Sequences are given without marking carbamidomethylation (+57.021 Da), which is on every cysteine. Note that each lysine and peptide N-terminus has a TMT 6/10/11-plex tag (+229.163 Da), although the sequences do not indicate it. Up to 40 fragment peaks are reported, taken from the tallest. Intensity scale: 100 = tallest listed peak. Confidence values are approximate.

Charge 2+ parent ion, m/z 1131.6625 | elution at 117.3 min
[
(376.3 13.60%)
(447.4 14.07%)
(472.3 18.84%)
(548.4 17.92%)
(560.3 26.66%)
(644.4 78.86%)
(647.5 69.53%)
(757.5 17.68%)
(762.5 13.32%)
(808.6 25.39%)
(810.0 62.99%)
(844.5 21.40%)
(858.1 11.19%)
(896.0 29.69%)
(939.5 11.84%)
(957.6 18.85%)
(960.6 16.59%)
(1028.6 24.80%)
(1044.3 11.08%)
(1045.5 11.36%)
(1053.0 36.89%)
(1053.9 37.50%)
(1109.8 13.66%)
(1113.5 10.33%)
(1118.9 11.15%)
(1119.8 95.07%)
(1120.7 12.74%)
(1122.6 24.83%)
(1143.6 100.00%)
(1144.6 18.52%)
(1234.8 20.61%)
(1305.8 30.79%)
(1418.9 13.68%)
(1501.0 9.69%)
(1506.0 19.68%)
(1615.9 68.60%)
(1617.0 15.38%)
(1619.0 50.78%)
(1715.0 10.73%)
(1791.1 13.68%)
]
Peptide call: LEGDLSLADKDVTAK
Probability correct: 99%
Modifications: only the fixed ones
Explained intensity: 86%
Bond coverage: 13 of 14
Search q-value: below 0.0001
From protein: Protein AHNAK2 (AHNAK2, Q8IVF2)
Organism: Homo sapiens
Precursor neutral mass: 2261.310 Da
Annotation:
376.3 → y1
447.4 → y2
548.4 → y3
647.5 → y4
762.5 → y5
1119.8 → y6
1234.8 → y7
1305.8 → y8
1418.9 → y9
1506.0 → y10
1619.0 → y11
810.0 → y11++
1791.1 → y13
896.0 → y13++
960.6 → y14++
472.3 → b2
644.4 → b4
757.5 → b5
844.5 → b6
957.6 → b7
1028.6 → b8
1143.6 → b9
1501.0 → b10
1615.9 → b11
808.6 → b11++
1715.0 → b12
858.1 → b12++
939.5 → b7-H2O
1122.6 → parent-H2O++
1120.7 → y6 iso1
1144.6 → b9 iso1
1617.0 → b11 iso1

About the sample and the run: Organism: Homo sapiens. Proteolysis: trypsin. Fragmentation by CID; spectra measured on Orbitrap Fusion. Fragments were measured at unit resolution, so match them within 0.5 m/z.